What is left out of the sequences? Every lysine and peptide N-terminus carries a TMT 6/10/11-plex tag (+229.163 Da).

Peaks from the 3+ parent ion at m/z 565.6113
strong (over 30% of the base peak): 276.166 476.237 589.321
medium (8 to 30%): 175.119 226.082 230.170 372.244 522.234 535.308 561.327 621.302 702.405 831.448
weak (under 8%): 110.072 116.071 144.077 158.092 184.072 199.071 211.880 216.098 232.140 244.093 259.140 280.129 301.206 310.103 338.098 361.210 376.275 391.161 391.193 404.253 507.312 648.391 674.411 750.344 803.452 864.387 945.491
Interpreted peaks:
476.237 b2
276.166 y2
589.321 b3
702.405 b4
522.234 y4
175.119 y1
230.170 tag ion
621.302 y5
226.082 int(EN-18)
831.448 b5
561.327 a3
158.092 y1-17
259.140 y2-17
391.193 y3
244.093 int(EN)
361.210 b1
864.387 y7
674.411 a4
945.491 b6
216.098 int(EN-28)
750.344 y6
803.452 a5
Match: MDILENEVMDTR
P(correct): 99%
PTMs: only the fixed ones; Calculated monoisotopic mass: 1693.8218 Da; Precursor error: -5.7 ppm; Share of listed intensity explained: 84%; Bond coverage: 11 of 11; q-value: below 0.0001; Observed mass: 1693.812 Da; Order taken from the database: none

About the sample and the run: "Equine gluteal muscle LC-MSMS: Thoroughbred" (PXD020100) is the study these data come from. Species sampled: Equus caballus. Sample details: strain: Thoroughbred; material: gluteus medius muscle; mixed groups: 5 RER-susceptible and 5 control horses in one TMT11 multiplex. The proteins had been digested by trypsin. Measured on Q Exactive HF.